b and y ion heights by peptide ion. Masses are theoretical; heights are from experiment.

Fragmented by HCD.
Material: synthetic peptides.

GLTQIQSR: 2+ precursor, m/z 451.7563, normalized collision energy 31
732.400/73 [y6]
631.352/54 [y5]
503.294/100 [y4]
400.219/3 [b4]
390.210/50 [y3]
366.704/5 [y6++]
316.180/2 [y5++]
272.160/7 [b3]
262.151/20 [y2]
175.119/12 [y1]
171.113/26 [b2]

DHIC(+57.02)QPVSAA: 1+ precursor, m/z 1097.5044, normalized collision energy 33
1008.457/3 [b9]
982.477/1 [y9]
937.420/4 [b8]
850.388/11 [b7]
751.319/7 [b6]
732.334/2 [y7]
654.266/56 [b5]
572.304/2 [y6]
526.208/43 [b4]
444.245/25 [y5]
366.177/80 [b3]
347.193/1 [y4]
253.093/100 [b2]
248.124/3 [y3]

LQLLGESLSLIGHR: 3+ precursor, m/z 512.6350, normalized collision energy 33
1068.580/40 [y10]
1011.558/9 [y9]
882.516/34 [y8]
795.484/12 [y7]
682.399/74 [y6]
647.878/22 [y12++]
595.367/34 [y5]
591.336/37 [y11++]
534.793/32 [y10++]
482.283/54 [y4]
441.761/10 [y8++]
369.199/70 [y3]
355.234/49 [b3]
242.150/100 [b2]
175.119/32 [y1]

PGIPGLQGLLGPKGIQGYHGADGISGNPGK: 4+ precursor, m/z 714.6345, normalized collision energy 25
1109.533/1 [y12]
1097.074/1 [y23++]
1012.021/3 [y21++]
972.474/4 [y11]
955.479/4 [y20++]
942.528/1 [b19++]
926.969/2 [y19++]
920.159/3 [y29+++]
915.453/2 [y10]
901.152/1 [y28+++]
878.442/1 [y18++]
863.458/100 [y27+++]
852.450/2 [b27+++]
844.416/3 [y9]
831.107/6 [y26+++]
785.884/1 [y16++]
774.405/3 [y24+++]
729.389/5 [y8]
728.724/1 [b23+++]
720.404/1 [b8]
709.716/1 [b22+++]
628.688/1 [b19+++]
559.283/1 [y6]
555.270/2 [y12++]
472.251/1 [y5]
365.218/1 [b4]
301.187/7 [y3]
268.166/28 [b3]
155.081/33 [b2]
147.113/2 [y1]

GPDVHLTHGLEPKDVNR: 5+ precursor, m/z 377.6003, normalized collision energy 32
1027.553/6 [y9]
1027.532/6 [b10]
857.448/8 [y7]
857.426/8 [b8]
728.405/34 [y6]
689.875/4 [y12++]
633.333/10 [y11++]
631.352/35 [y5]
619.320/2 [b6]
582.810/13 [y10++]
514.280/13 [y9++]
505.939/11 [y13+++]
503.257/100 [y4]
485.769/8 [y8++]
457.728/9 [b9++]
429.217/32 [b8++]
422.558/3 [y11+++]
388.876/6 [y10+++]
388.230/54 [y3]
364.706/57 [y6++]
360.687/1 [b7++]
316.180/15 [y5++]
289.162/28 [y2]
286.480/6 [b8+++]
270.108/7 [b3]
253.622/1 [b5++]
175.119/31 [y1]
155.081/9 [b2]

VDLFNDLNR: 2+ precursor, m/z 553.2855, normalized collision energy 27
1006.495/33 [y8]
891.468/45 [y7]
817.409/1 [b7]
778.384/94 [y6]
704.325/1 [b6]
631.316/100 [y5]
589.298/4 [b5]
517.273/22 [y4]
503.751/2 [y8++]
475.255/3 [b4]
446.238/20 [y7++]
402.246/18 [y3]
389.696/5 [y6++]
328.187/35 [b3]
316.162/1 [y5++]
289.162/10 [y2]
215.103/43 [b2]
175.119/5 [y1]

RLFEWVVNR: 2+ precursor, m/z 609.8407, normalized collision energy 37
1062.573/49 [y8]
1044.562/27 [b8]
949.489/49 [y7]
930.520/21 [b7]
831.451/57 [b6]
802.421/21 [y6]
732.383/50 [b5]
673.378/35 [y5]
546.303/38 [b4]
487.299/5 [y4]
388.230/10 [y3]
289.162/11 [y2]
175.119/100 [y1]